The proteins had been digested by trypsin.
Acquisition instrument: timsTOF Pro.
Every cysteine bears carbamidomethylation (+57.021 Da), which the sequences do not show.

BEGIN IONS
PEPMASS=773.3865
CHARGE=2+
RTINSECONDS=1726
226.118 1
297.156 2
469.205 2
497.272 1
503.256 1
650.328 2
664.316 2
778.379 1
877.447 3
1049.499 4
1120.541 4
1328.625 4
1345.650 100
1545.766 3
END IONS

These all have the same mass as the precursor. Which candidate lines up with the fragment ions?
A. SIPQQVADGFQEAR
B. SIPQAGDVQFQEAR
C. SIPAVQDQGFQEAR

Selected: B, SIPQAGDVQFQEAR.

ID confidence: very strong, 99%
Matched peaks: 226.118 -> internal PQ; 297.156 -> internal PQA; 469.205 -> internal PQAGD; 497.272 -> b5; 503.256 -> y4; 650.328 -> y5; 664.316 -> y12-H2O^2+; 778.379 -> y6; 877.447 -> y7; 1049.499 -> y9; 1120.541 -> y10; 1328.625 -> y12-NH3; 1345.650 -> y12; 1545.766 -> precursor